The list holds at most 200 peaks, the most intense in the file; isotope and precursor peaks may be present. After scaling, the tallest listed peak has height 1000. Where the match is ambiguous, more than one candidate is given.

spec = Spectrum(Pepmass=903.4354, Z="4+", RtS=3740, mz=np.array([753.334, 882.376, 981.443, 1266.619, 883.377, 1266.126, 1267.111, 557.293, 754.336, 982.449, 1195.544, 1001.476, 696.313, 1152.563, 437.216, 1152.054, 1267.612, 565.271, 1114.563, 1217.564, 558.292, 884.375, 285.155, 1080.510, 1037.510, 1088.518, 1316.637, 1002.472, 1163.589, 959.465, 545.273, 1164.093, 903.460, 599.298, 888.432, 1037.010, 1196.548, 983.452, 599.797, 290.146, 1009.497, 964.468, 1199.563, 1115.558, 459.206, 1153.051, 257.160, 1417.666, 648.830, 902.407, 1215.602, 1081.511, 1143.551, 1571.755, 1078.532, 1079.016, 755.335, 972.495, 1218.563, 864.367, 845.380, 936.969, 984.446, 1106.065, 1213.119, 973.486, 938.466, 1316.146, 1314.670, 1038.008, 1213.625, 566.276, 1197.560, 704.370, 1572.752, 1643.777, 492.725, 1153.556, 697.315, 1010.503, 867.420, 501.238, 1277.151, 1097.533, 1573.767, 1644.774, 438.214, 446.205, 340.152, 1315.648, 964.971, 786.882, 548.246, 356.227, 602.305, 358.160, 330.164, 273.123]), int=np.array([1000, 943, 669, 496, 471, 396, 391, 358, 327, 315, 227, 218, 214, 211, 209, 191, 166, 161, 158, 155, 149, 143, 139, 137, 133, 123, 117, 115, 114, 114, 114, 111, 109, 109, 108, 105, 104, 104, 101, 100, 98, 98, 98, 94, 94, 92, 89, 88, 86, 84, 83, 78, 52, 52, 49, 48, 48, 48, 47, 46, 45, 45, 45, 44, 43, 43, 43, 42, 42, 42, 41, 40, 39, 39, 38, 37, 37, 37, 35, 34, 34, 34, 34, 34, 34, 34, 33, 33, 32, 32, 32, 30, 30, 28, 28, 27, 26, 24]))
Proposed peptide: AMDKVGNEGVITVEEAKTAETELDVVEGMQFDR
Posterior probability: 0.99
Calculated monoisotopic mass: 3609.7178 Da | Matched intensity: 77% | Source protein: Chaperonin GroEL (groEL, B8H163) | Location: 165-197 | Taxon: Caulobacter vibrioides | Neutral mass: 3609.712 Da | Order taken from the database: A1-K4, G6-E8, G9-V10, K17-T18, T21-E22, D32-R33
Peak annotations:
m/z 273.123: y2-NH3
m/z 290.146: y2
m/z 330.164: internal-TVE
m/z 340.152: internal-VEE-H2O
m/z 358.160: internal-VEE
m/z 437.216: y3
m/z 446.205: b4
m/z 459.206: internal-TVEE
m/z 492.725: b10-NH3++
m/z 501.238: b10++
m/z 545.273: b5
m/z 548.246: y4-NH3
m/z 565.271: y4
m/z 566.276: y4 M+1
m/z 599.298: b12-H2O++
m/z 599.797: b12-H2O++ M+1
m/z 648.830: b13-H2O++
m/z 696.313: y5
m/z 697.315: y5 M+1
m/z 753.334: y6
m/z 754.336: y6 M+1
m/z 755.335: y6 M+2
m/z 786.882: b15++
m/z 845.380: b8
m/z 864.367: y7-H2O
m/z 882.376: y7
m/z 883.377: y7 M+1
m/z 884.375: y7 M+2
m/z 936.969: b18++
m/z 972.495: b19++
m/z 981.443: y8
m/z 982.449: y8 M+1
m/z 983.452: y8 M+2
m/z 1001.476: b10
m/z 1002.472: b10 M+1
m/z 1037.010: b20++
m/z 1037.510: b20++ M+1
m/z 1038.008: b20++ M+2
m/z 1078.532: b21-H2O++
m/z 1079.016: b21-NH3++
m/z 1080.510: y9
m/z 1081.511: y9 M+1
m/z 1097.533: b11-NH3
m/z 1114.563: b11
m/z 1115.558: b11 M+1
m/z 1143.551: b22-NH3++
m/z 1152.054: b22++
m/z 1152.563: b22++ M+1
m/z 1195.544: y10
m/z 1196.548: y10 M+1
m/z 1197.560: y10 M+2
m/z 1215.602: b12
m/z 1266.126: b24++
m/z 1266.619: b24++ M+1
m/z 1267.111: b24++ M+2
m/z 1267.612: b24++ M+3
m/z 1314.670: b13
m/z 1315.648: b25++
m/z 1316.146: b25++ M+1
m/z 1316.637: b25++ M+2
m/z 1643.777: b16
m/z 1644.774: b16 M+1
Likely co-fragmented peptide: GVGAVNGLLGEAVGKDYVAAYFPPESK (3+), giving b4 285.155, y5 557.293, y7 867.420, y8 938.466, y9 1009.497

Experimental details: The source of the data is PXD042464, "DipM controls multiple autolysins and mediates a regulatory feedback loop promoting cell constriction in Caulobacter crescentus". Sample organism: Caulobacter vibrioides. Conditions of this sample: strain: NA1000 derivative; material: cells; extract: anti-FLAG co-immunoprecipitation after formaldehyde crosslinking. Cleaved with trypsin. Acquired on Q Exactive Plus with HCD.